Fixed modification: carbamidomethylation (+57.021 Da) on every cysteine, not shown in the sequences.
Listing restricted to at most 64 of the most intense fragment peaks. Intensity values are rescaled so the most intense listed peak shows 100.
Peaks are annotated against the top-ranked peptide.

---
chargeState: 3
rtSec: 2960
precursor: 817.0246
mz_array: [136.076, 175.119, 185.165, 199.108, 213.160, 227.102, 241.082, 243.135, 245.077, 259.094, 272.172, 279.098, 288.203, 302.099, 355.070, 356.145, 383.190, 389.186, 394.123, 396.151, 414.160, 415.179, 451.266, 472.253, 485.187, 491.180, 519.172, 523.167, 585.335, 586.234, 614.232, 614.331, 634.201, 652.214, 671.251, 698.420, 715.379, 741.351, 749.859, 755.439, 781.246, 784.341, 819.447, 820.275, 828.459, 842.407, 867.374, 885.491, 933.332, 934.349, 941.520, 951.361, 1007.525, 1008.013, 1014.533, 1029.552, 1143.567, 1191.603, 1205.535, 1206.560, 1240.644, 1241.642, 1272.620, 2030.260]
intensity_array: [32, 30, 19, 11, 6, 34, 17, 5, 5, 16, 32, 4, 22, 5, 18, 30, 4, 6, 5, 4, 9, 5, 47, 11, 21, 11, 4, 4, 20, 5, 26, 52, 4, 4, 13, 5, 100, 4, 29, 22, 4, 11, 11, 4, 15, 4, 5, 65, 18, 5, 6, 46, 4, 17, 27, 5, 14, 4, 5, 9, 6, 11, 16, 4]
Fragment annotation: Y immonium (136.076) | y(1) (175.119) | PE-CO internal (199.108) | PE internal (227.102) | b(2)-H2O (241.082) | ED internal (245.077) | b(2) (259.094) | DY internal (279.098) | y(2) (288.203) | DEG internal (302.099) | PEE internal (356.145) | DYD internal (394.123) | y(3) (451.266) | PEEE internal (485.187) | b(4)-H2O (519.172) | EDYD internal (523.167) | PEEEE internal (614.232) | y(4) (614.331) | b(5)-H2O (634.201) | b(5) (652.214) | PEEEEG internal (671.251) | y(5) (715.379) | y(12)-NH3++ (741.351) | y(12)++ (749.859) | b(6) (781.246) | b(7)-H2O (820.275) | y(6) (828.459) | y(7) (885.491) | b(8)-H2O (933.332) | b(8) (951.361) | y(8) (1014.533) | y(9) (1143.567) | y(10) (1272.620)
Hits:
- EEDYDEGLPEEEEGITYYIR (0.99)
PTMs: none; Chemical formula: C107H153N23O43; Calculated mass: 2448.0493 Da; Precursor error: +1.1 ppm; Share of listed intensity explained: 72%; Bonds covered: 14 of 19; Precursor neutral mass: 2448.052 Da

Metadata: The sample analysed here came from Homo sapiens. Dissociation method: HCD.